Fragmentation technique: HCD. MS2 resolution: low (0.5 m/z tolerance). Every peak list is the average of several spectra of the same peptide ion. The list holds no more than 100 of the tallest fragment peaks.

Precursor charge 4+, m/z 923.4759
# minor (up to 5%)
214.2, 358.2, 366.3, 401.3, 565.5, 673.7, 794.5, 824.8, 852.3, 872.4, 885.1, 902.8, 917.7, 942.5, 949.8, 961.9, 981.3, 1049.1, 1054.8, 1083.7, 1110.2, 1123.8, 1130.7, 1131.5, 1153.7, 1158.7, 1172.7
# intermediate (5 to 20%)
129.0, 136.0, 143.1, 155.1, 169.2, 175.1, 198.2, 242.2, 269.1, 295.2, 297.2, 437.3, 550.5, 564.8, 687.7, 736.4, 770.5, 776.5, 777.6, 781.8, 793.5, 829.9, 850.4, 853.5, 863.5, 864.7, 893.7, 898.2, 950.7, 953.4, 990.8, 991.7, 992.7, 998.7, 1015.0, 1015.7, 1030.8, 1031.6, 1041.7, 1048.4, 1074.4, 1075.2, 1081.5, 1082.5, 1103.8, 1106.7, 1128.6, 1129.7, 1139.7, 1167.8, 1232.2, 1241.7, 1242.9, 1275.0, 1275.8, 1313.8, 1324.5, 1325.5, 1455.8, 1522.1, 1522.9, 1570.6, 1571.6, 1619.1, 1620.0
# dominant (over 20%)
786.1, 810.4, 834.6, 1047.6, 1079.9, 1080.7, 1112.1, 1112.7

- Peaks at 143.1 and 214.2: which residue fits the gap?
  The observed gap, 71.1, agrees with the residue mass of alanine (A), 71.0.

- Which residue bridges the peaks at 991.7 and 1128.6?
  The interval measures 136.9 and matches histidine (H), residue mass 137.1.

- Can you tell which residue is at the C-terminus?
  Arginine, written R.

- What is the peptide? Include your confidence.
  AAASGPPPPAQVVGNAFVHQYYNILHQSPELVYR [99%]

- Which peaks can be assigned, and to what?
  - 175.1: y1
- 550.5: y4
- 776.5: y6
- 863.5: y7
- 991.7: y8
- 1128.6: y9
- 1241.7: y10
- 1153.7: y18 2+
- 793.5: y19 3+
- 1275.0: y21 2+
- 1324.5: y22 2+
- 1522.1: y26 2+
- 1015.0: y26 3+
- 1570.6: y27 2+
- 1047.6: y27 3+
- 143.1: b2
- 214.2: b3
- 358.2: b5
- 885.1: b19 2+
- 1112.1: b22 2+
- 1030.8: b21 2+ or y16 2+
- 1079.9: y28 3+ or y17 2+
- 136.0: imm(Y)
- 777.6: y6 isotope
- 864.7: y7 isotope
- 992.7: y8 isotope
- 1129.7: y9 isotope
- 1242.9: y10 isotope

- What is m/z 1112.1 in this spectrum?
  Peak m/z 1112.1 -> b22 2+: the first 22 residues (AAASGPPPPAQVVGNAFVHQYY), charge 2+.